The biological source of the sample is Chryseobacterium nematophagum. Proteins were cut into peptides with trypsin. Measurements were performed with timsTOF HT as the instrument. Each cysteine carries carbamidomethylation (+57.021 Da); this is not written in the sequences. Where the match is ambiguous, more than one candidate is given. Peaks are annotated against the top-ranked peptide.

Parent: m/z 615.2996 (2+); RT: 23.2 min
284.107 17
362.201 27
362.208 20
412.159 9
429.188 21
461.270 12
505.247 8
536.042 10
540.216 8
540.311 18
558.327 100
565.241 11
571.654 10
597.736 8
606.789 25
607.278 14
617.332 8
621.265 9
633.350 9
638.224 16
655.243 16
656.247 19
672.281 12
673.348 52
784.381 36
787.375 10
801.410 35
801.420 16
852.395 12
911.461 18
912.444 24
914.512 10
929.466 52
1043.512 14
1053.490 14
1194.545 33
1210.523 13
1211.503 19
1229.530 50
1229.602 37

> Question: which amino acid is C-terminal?
It is lysine (K).

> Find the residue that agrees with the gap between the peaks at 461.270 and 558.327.
The two peaks differ by 97.057; this matches proline (P), residue mass 97.053.

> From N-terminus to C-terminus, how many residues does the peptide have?
The peptide is 10 residues long.

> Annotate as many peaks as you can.
362.201 [y3], 461.270 [y4], 558.327 [y5], 673.348 [y6], 801.410 [y7], 929.466 [y8], 1043.512 [y9], 429.188 [b3], 672.281 [b5], 540.311 [y5-H2O], 784.381 [y7-NH3], 911.461 [y8-H2O], 912.444 [y8-NH3], 284.107 [b2-NH3], 412.159 [b3-NH3], 540.216 [b4-NH3], 655.243 [b5-NH3], 606.789 [prec-NH3²⁺]

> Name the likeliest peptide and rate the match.
WNQQDPVSQK 99%

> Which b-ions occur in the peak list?
b3 and b5.